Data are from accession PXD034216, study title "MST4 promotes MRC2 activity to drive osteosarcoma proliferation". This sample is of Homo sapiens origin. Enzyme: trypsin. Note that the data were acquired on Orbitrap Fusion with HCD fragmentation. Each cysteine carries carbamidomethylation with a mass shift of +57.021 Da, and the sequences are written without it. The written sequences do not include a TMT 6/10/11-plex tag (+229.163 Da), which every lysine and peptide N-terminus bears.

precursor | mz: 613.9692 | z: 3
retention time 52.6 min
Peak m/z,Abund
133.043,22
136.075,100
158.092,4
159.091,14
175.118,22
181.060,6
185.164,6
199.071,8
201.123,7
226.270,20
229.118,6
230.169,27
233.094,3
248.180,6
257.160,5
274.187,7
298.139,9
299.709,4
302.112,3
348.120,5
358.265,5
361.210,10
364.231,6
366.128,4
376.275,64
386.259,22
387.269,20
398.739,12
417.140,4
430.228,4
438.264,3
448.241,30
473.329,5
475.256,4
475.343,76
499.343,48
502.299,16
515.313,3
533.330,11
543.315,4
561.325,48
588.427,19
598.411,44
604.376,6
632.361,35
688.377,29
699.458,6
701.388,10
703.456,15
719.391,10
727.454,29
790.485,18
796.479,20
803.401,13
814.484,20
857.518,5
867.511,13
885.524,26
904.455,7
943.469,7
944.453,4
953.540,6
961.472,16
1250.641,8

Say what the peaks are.
175.118 y1; 274.187 y2; 387.269 y3; 502.299 y4; 688.377 y5; 803.401 y6; 904.455 y7; 961.472 y8; 361.210 b1; 448.241 b2; 561.325 b3; 632.361 b4; 719.391 b5; 158.092 y1-NH3; 257.160 y2-NH3; 943.469 y8-H2O; 944.453 y8-NH3; 430.228 b2-H2O; 543.315 b3-H2O; 701.388 b5-H2O; 533.330 a3; 417.140 int DWD; 133.043 imm C(cam); 159.091 imm W; 230.169 cleaved tag

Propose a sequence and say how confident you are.
MSLASCGTDWDIVR (99%)

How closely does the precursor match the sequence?
Theoretical m/z 613.9692; mass error 0.0 ppm.

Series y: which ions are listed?
y1, y2, y3, y4, y5, y6, y7 and y8.